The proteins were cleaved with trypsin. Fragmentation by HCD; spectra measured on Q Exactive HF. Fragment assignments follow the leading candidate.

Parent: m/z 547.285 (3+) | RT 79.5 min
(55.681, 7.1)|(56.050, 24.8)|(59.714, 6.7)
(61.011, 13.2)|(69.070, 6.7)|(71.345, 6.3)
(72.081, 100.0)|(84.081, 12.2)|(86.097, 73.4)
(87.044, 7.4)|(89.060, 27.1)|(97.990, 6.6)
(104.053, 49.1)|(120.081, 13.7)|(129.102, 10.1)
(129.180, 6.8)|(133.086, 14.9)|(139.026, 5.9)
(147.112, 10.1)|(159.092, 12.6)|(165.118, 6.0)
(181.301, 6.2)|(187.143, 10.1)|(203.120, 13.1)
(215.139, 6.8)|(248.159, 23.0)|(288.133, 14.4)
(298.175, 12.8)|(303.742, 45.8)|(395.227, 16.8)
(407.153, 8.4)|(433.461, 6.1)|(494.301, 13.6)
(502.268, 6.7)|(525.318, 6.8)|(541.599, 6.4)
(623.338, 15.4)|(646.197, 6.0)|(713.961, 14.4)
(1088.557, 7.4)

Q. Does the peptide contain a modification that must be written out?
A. Modifications to report: none.

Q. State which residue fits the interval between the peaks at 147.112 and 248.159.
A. A gap of 101.047 fits threonine (T), residue mass 101.048.

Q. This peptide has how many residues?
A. The peptide has 14 residues.

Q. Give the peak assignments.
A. 72.081: immonium V, 84.081: immonium K-NH3, 86.097: immonium L/I, 104.053: immonium M, 120.081: immonium F, 129.102: y1-H2O, 147.112: y1, 159.092: immonium W, 187.143: a2, 215.139: b2, 248.159: y2, 288.133: int. TW, 298.175: b3-H2O, 395.227: y3, 494.301: y4, 502.268: b4, 541.599: precursor-NH3³⁺, 623.338: y5

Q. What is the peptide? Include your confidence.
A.
* ITTWIGDMVEVFTK (very high)